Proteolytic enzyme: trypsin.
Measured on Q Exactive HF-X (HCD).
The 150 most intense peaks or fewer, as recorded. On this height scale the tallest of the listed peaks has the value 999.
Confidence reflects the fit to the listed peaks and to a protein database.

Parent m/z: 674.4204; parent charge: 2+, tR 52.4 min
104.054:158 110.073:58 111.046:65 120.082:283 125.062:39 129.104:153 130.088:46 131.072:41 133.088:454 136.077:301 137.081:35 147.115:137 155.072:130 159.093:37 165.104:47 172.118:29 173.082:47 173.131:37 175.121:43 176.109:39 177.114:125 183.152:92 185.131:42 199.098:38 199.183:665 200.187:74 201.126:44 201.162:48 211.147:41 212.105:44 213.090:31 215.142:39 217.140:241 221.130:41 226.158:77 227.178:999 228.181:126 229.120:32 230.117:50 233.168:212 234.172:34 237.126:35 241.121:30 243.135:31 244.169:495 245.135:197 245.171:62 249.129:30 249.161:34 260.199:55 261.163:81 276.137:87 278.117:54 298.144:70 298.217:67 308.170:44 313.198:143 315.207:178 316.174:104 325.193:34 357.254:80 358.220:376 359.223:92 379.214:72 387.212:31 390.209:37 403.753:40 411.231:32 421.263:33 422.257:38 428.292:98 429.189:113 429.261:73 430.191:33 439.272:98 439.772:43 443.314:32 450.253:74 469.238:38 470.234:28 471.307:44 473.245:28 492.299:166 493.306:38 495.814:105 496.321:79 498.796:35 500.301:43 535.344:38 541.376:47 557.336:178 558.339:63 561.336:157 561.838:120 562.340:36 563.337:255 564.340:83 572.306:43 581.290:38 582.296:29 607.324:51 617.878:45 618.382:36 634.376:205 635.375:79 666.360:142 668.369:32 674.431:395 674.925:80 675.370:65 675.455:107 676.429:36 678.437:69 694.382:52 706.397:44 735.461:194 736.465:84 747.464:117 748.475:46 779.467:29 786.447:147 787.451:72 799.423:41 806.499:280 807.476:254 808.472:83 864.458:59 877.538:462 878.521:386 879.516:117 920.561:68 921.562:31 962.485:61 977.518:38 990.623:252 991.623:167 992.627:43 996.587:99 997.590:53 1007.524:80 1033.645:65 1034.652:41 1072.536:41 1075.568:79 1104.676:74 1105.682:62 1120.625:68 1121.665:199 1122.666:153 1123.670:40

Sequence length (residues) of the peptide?
13 residues in total.

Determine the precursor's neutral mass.
Neutral mass: 1346.826 Da; formula: (m/z − 1.00728) × 2.

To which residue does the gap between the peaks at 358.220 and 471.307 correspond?
That is a gap of 113.087, so it matches leucine or isoleucine (L/I) (residue mass 113.084).

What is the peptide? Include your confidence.
LLMLAAGHILAPK (confidence 99%)

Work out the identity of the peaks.
ion	m/z
imm. M	104.054
imm. H	110.073
y1-18	129.104
y1-17	130.088
y1	147.115
LA internal	185.131
a2	199.183
a2 iso1	200.187
LM-28 internal	217.140
y2-18	226.158
b2	227.178
b2 iso1	228.181
y2	244.169
LM internal	245.135
y2 iso1	245.171
ILA internal	298.217
y3	315.207
MLA internal	316.174
b3	358.220
b3 iso1	359.223
MLAA internal	387.212
y8(2+)	403.753
GHIL internal	421.263
y4	428.292
LMLA internal	429.261
y9(2+)	439.272
y9(2+) iso1	439.772
a4	443.314
b4	471.307
y10(2+)	495.814
y10(2+) iso1	496.321
y5	541.376
y11(2+)	561.336
y11(2+) iso1	561.838
y11(2+) iso2	562.340
y12(2+)	617.878
y12(2+) iso1	618.382
y6	678.437
y7	735.461
y7 iso1	736.465
y8	806.499
y9	877.538
y10	990.623
y10 iso1	991.623
y10 iso2	992.627
b10	1033.645
b10 iso1	1034.652
b11	1104.676
b11 iso1	1105.682
y11	1121.665
y11 iso1	1122.666
y11 iso2	1123.670
Likely co-fragmented peptide: QTLEATVEVFGR (2+, m/z 675.37): y1 175.121, b2 230.117, y3 379.214, y5 607.324, y6 706.397, y9 1007.524